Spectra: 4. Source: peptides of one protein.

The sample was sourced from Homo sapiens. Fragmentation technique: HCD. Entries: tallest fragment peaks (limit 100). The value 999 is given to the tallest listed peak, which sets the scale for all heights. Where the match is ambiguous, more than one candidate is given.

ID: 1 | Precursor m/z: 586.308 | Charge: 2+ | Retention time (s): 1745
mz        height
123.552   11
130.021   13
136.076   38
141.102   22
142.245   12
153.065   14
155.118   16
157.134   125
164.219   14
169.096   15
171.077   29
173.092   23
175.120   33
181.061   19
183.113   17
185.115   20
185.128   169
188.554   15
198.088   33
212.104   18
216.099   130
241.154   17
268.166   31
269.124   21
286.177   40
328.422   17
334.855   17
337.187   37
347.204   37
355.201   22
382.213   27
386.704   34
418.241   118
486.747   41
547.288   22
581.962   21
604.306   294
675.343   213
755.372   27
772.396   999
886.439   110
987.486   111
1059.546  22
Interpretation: IATNPAGEATAR, 99%
Fragment assignments: 141.102 -> int. PA-CO, 157.134 -> a_2, 169.096 -> int. PA, 173.092 -> int. AT, 175.120 -> y_1, 185.128 -> b_2, 198.088 -> int. TN-H2O, 212.104 -> int. NP, 216.099 -> int. TN, 268.166 -> b_3-H2O, 286.177 -> b_3, 347.204 -> y_3, 382.213 -> b_4-H2O, 386.704 -> y_8^2, 418.241 -> y_4, 547.288 -> y_5, 604.306 -> y_6, 675.343 -> y_7, 755.372 -> y_8-NH3, 772.396 -> y_8, 886.439 -> y_9, 987.486 -> y_10

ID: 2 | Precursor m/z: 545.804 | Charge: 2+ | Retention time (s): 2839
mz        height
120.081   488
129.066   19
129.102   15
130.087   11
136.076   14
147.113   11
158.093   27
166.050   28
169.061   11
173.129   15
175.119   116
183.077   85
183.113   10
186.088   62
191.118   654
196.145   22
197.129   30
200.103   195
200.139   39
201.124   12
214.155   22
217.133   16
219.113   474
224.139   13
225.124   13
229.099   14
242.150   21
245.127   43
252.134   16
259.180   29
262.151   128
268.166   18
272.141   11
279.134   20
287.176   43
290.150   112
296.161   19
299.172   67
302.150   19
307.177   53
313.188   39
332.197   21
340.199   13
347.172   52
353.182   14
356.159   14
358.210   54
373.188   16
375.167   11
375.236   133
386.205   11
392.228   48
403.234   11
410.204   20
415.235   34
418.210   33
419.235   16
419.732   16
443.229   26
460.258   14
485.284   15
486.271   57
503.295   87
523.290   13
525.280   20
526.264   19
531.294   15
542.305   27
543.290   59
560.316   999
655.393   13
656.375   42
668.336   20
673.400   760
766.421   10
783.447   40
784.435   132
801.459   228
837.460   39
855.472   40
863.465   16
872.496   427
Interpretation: AFAQLGQLSR, 99%
Fragment assignments: 120.081 -> immonium F, 158.093 -> y_1-NH3, 173.129 -> int. LS-CO, 175.119 -> y_1, 183.113 -> int. LS-H2O, 186.088 -> int. GQ, 191.118 -> a_2, 200.103 -> int. AQ, 201.124 -> int. LS, 214.155 -> int. QL-CO, 219.113 -> b_2, 242.150 -> int. QL, 245.127 -> y_2-NH3, 262.151 -> y_2, 272.141 -> b_3-H2O, 290.150 -> b_3, 299.172 -> int. QLG, 313.188 -> int. AQL, 347.172 -> int. FAQ, 358.210 -> y_3-NH3, 375.236 -> y_3, 386.205 -> int. GQLS, 392.228 -> y_7-H2O^2, 418.210 -> b_4, 460.258 -> int. FAQL, 485.284 -> y_4-H2O, 486.271 -> y_4-NH3, 503.295 -> y_4, 531.294 -> b_5, 542.305 -> y_5-H2O, 543.290 -> y_5-NH3, 560.316 -> y_5, 655.393 -> y_6-H2O, 656.375 -> y_6-NH3, 673.400 -> y_6, 783.447 -> y_7-H2O, 784.435 -> y_7-NH3, 801.459 -> y_7, 855.472 -> y_8-NH3, 872.496 -> y_8

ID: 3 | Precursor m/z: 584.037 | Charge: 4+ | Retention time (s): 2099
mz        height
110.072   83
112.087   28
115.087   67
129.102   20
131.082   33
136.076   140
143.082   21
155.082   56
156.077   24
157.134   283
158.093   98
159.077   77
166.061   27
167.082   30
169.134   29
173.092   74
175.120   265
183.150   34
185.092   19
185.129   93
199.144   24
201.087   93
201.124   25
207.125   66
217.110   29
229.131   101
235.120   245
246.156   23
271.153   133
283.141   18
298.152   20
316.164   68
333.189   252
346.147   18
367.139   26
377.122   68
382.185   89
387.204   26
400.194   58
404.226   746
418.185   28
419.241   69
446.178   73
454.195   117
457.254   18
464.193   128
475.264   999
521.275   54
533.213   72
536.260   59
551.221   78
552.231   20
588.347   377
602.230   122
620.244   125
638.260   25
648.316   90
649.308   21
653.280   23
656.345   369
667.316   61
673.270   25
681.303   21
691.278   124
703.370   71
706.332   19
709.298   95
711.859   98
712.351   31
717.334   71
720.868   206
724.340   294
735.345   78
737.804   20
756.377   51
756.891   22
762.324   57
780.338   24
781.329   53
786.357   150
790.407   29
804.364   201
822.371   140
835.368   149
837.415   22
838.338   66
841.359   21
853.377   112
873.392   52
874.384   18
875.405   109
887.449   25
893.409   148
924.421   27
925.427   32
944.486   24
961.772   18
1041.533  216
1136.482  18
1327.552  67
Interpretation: ALPHGGN[Deamidated]SSAEGGRPGPSDIAASAR, 99%
Fragment assignments: 110.072 -> immonium H, 112.087 -> immonium R-NH3, 115.087 -> int. AA-CO, 131.082 -> int. SA-CO, 143.082 -> int. AA, 155.082 -> int. PG, 157.134 -> a_2, 158.093 -> y_1-NH3, 159.077 -> int. SA, 167.082 -> int. PS-H2O, 173.092 -> int. AE-CO, 175.120 -> y_1, 185.092 -> int. PS, 185.129 -> b_2, 201.087 -> int. AE, 207.125 -> int. PH-CO, 229.131 -> y_2-NH3, 235.120 -> int. PH, 246.156 -> y_2, 271.153 -> int. GGR, 316.164 -> y_3-NH3, 333.189 -> y_3, 367.139 -> int. HGGN[Deamidated], 387.204 -> y_4-NH3, 400.194 -> int. EGGR, 404.226 -> y_4, 419.241 -> b_4, 454.195 -> int. PGPSD, 457.254 -> y_5-H2O, 464.193 -> int. PHGGN[Deamidated], 475.264 -> y_5, 521.275 -> y_11^2, 551.221 -> int. PHGGN[Deamidated]S, 588.347 -> y_6, 648.316 -> b_7, 656.345 -> y_14^2, 703.370 -> y_7, 711.859 -> y_15-H2O^2, 712.351 -> y_15-NH3^2, 717.334 -> b_8-H2O, 720.868 -> y_15^2, 735.345 -> b_8, 756.377 -> y_16^2, 790.407 -> y_8, 804.364 -> b_9-H2O, 822.371 -> b_9, 873.392 -> b_19^2, 875.405 -> b_10-H2O, 887.449 -> y_9, 893.409 -> b_10, 944.486 -> y_10, 1041.533 -> y_11, 1136.482 -> b_13

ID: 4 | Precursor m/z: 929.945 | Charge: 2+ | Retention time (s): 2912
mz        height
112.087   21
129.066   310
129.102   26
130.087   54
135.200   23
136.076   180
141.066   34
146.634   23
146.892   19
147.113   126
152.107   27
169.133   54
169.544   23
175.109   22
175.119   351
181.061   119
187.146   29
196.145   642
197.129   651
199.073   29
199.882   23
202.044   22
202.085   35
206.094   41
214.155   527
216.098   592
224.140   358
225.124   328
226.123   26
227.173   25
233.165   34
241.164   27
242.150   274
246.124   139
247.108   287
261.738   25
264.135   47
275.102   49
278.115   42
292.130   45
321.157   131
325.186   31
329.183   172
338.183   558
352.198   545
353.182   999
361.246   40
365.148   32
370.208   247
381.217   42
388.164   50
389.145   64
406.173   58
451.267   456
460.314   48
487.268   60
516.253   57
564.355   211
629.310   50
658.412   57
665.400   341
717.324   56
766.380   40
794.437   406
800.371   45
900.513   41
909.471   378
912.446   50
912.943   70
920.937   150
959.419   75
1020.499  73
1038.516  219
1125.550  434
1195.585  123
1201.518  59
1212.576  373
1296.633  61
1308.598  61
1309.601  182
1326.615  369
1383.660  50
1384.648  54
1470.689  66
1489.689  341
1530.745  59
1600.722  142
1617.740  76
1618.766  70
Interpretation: QIQYNSSEDETLIYR, 99%
Fragment assignments: 112.087 -> immonium R-NH3, 136.076 -> immonium Y, 175.119 -> y_1, 214.155 -> a_2, 224.140 -> b_2-H2O, 225.124 -> b_2-NH3, 242.150 -> b_2, 264.135 -> int. QY-CO, 278.115 -> int. YN, 292.130 -> int. QY, 321.157 -> y_2-NH3, 338.183 -> y_2, 352.198 -> b_3-H2O, 353.182 -> b_3-NH3, 365.148 -> int. YNS, 370.208 -> b_3, 406.173 -> int. QYN, 451.267 -> y_3, 516.253 -> b_4-NH3, 564.355 -> y_4, 629.310 -> b_5-H2O, 665.400 -> y_5, 717.324 -> b_6-NH3, 794.437 -> y_6, 800.371 -> y_13-H2O^2, 909.471 -> y_7, 920.937 -> parent-H2O^2, 1020.499 -> y_8-H2O, 1038.516 -> y_8, 1125.550 -> y_9, 1212.576 -> y_10, 1308.598 -> y_11-H2O, 1309.601 -> y_11-NH3, 1326.615 -> y_11, 1489.689 -> y_12, 1600.722 -> y_13-NH3, 1617.740 -> y_13

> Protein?
Leucine-rich repeat and fibronectin type-III domain-containing protein 4 (LRFN4, Q6PJG9).

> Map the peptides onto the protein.
AFAQLGQLSR (188-197), IATNPAGEATAR (352-363), ALPHGGNSSAEGGRPGPSDIAASAR (370-394), QIQYNSSEDETLIYR (436-450).

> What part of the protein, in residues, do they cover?
Of the 635 residues in the protein, the peptides cover 62, or 10%.